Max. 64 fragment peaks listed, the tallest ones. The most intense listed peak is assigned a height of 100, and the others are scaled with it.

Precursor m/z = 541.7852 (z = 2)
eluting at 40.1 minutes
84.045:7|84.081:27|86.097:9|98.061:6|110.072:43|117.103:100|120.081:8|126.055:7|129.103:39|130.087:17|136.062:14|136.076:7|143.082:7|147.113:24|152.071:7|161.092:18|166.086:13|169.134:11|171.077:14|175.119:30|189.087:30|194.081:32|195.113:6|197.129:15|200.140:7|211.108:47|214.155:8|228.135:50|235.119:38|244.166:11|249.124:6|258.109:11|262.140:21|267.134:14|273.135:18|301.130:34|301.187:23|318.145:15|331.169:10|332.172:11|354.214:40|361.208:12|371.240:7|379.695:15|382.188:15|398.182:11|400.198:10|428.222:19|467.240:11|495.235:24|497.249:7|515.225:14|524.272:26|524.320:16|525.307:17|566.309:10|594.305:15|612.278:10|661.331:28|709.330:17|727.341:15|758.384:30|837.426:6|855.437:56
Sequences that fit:
1. VQPPHYVDK | firm, 99%
Modified residues: none | Molecular formula: C50H75N13O14 | Calculated monoisotopic mass: 1081.5556 Da | Mass error: +0.2 ppm | Bonds covered: 7 of 8 | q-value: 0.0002 | Organism: Staphylococcus aureus | Neutral mass: 1081.556 Da
Peak annotations: Imm-Q-NH3 at 84.045, Imm-K-NH3 at 84.081, Imm-H at 110.072, y1-H2O at 129.103, y1-NH3 at 130.087, Imm-Y at 136.076, y1 at 147.113, a2 at 200.140, b2-NH3 at 211.108, b2 at 228.135, y2 at 262.140, y5++ at 331.169, internal-PPH at 332.172, y3 at 361.208, y6++ at 379.695, internal-PHY at 398.182, internal-HYV at 400.198, y7++ at 428.222, internal-PPHY at 495.235, internal-PHYV at 497.249, internal-HYVD at 515.225, y4 at 524.272, internal-PPHYV at 594.305, internal-PHYVD at 612.278, y5 at 661.331, internal-PPHYVD at 709.330, y6 at 758.384, y7-H2O at 837.426, y7 at 855.437

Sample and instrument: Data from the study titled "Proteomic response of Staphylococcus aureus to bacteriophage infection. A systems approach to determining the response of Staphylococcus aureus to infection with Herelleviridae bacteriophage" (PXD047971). The sample analysed here came from Staphylococcus aureus. Experimental condition: strain: SA191REV (sequence type 239); material: cells; medium: LB. Digestion of the proteins employed trypsin. Analysis was carried out on Q Exactive HF.